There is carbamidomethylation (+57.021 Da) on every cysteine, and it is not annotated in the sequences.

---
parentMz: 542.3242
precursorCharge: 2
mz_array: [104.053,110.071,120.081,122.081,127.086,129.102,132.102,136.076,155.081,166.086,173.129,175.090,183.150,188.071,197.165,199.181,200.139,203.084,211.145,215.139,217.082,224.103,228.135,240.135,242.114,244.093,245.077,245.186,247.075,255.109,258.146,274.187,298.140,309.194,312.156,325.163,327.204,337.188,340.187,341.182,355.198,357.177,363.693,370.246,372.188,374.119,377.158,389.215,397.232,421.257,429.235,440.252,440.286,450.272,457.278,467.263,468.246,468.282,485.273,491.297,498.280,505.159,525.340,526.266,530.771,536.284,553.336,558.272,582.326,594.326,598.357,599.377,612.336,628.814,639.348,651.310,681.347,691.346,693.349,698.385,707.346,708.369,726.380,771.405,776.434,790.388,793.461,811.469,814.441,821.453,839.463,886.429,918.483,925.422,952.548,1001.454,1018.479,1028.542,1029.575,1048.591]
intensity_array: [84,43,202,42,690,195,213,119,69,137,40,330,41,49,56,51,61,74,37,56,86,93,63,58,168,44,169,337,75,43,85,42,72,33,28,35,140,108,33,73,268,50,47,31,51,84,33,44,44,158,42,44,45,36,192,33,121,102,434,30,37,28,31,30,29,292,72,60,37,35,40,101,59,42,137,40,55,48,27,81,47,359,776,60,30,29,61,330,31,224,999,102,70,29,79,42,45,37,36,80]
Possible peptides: {"KENIPGSIIL": "confident, 99%"}
Mods: none
Calculated mass: 1082.6336 Da
Mass error: +0.3 ppm
Intensity explained: 49%
Bond coverage: 8 of 9
Protein's organism: Caenorhabditis elegans
Measured neutral mass: 1082.634 Da
Order not shown by the fragments: K1-E2
Fragment matches:
- y1, 132.102
- int PGS-18, 224.103
- b2-18, 240.135
- int PGS, 242.114
- y2, 245.186
- b2, 258.146
- int IPGS, 355.198
- int ENI, 357.177
- b7^2, 363.693
- b3, 372.188
- a4, 457.278
- b4-18, 467.263
- b4-17, 468.246
- int PGSII, 468.282
- b4, 485.273
- b5, 582.326
- y6, 599.377
- b6, 639.348
- a7, 698.385
- b7-18, 708.369
- b7, 726.380
- a8, 811.469
- b8-18, 821.453
- b8, 839.463
- b9, 952.548

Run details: This one is from Caenorhabditis elegans. Experimental condition: strain: syp-4::ha(ie29); gfp::cosa-1(meIs8); genotype: HA-tagged SYP-4, GFP-tagged COSA-1; material: meiotic nuclei from germline; time: young adult (48 hours after L1); medium: peptone-enriched nematode growth medium with E. coli OP50; treatment: bait: anti-HA antibody (SYP-4::HA); extract: anti-HA immunoprecipitation, in-gel digestion. Digest: chymotrypsin.